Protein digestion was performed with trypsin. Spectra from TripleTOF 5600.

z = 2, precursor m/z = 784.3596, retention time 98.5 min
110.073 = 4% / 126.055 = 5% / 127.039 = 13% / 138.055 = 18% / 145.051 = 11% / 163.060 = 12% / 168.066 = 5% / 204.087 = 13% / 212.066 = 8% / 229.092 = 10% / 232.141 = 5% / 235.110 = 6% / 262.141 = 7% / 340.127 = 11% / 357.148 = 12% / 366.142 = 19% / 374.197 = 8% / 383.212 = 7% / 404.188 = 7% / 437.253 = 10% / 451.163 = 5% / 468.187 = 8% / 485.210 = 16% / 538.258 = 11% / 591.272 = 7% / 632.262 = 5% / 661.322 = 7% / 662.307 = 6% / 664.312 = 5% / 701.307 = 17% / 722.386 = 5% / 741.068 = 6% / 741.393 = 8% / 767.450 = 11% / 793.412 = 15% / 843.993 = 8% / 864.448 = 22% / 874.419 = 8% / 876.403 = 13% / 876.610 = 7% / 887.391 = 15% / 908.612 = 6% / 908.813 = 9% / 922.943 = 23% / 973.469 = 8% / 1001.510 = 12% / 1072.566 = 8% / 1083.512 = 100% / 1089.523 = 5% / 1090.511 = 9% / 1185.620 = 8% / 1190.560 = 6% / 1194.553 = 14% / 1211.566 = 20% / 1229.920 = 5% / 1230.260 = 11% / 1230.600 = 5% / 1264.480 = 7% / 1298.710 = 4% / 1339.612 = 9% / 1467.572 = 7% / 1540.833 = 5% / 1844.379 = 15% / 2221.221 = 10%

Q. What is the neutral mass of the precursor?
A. Neutral mass = 2 × (m/z − 1.00728) = 1566.705 Da.

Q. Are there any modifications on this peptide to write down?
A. No modifications to list.

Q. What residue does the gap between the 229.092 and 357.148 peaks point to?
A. The interval measures 128.056 and matches glutamine (Q), residue mass 128.059.

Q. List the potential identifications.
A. NNQQPVWYFEDK - 0.99

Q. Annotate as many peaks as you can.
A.
b_2-NH3	212.066
b_2	229.092
y_2	262.141
b_3-NH3	340.127
b_3	357.148
b_4-NH3	468.187
b_4	485.210
y_4	538.258
y_10-H2O²⁺	661.322
b_6-NH3	664.312
y_5	701.307
y_6	887.391
y_8	1083.512
y_9-NH3	1194.553
y_9	1211.566
y_10	1339.612

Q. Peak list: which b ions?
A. b2, b3 and b4.

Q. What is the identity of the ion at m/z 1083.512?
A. The ion at m/z 1083.512 is y_8, corresponding to the last 8 residues (PVWYFEDK), charge 1+.

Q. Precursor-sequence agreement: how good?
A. Referenced to the computed m/z of 784.3624, the error is -3.6 ppm.

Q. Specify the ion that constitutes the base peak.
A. The peak at m/z 1083.512 is assigned to y_8, which represents the last 8 residues (PVWYFEDK), charge 1+.